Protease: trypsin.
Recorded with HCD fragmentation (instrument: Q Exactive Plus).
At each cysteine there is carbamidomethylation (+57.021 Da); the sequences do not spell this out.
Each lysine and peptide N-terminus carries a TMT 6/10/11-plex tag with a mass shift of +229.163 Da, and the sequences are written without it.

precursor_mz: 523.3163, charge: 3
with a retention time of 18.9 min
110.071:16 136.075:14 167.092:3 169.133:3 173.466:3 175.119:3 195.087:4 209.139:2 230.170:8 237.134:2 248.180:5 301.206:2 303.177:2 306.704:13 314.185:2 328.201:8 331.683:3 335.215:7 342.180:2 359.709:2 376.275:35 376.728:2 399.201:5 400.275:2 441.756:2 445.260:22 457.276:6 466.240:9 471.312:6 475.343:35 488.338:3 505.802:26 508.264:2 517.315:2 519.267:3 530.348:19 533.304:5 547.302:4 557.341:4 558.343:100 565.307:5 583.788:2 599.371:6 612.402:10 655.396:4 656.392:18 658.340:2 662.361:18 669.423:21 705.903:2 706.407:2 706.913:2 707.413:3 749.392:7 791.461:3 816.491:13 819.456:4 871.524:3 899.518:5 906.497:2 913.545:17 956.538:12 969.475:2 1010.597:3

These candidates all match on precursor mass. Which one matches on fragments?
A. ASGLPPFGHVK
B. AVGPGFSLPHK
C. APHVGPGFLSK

A

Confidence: 99%
Fragment matches:
110.071  imm H
167.092  internal GH-28
195.087  internal GH
209.139  internal HV-28
230.170  intact tag
237.134  internal HV
301.206  b1
306.704  y3(2+)
335.215  y4(2+)
342.180  internal PPF
376.275  y1
399.201  internal PPFG
445.260  b3
457.276  y6(2+)
475.343  y2
505.802  y7(2+)
517.315  precursor-18(3+)
530.348  a4
547.302  b9(2+)
558.343  b4
612.402  y3
655.396  b5
669.423  y4
816.491  y5
871.524  a7
899.518  b7
913.545  y6
956.538  b8
1010.597  y7